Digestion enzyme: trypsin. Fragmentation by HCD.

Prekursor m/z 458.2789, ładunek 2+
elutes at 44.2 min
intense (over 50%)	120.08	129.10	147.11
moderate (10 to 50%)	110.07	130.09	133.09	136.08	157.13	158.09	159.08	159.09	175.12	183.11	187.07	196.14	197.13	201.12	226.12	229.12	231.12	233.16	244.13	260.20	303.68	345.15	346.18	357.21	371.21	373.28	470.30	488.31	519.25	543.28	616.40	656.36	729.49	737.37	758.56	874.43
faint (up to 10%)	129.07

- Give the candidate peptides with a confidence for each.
  N[+0.9840]ALKDLLK (confidence 0.95)

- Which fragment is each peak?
  m/z 147.11: y1
m/z 260.20: y2
m/z 373.28: y3
m/z 488.31: y4
m/z 616.40: y5
m/z 729.49: y6
m/z 187.07: b2
m/z 543.28: b5
m/z 656.36: b6
m/z 129.10: y1-H2O
m/z 130.09: y1-NH3
m/z 470.30: y4-H2O
m/z 159.08: a2
m/z 357.21: int LKD

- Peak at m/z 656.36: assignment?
  The peak at m/z 656.36 is b6: the first 6 residues (NALKDL), charge 1+.

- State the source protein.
  DNA-binding protein SATB1 (SATB1, Q01826, Homo sapiens), residues 191 to 198; it is shared, with other genes numbering 1.

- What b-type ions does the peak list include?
  b2, b5 and b6.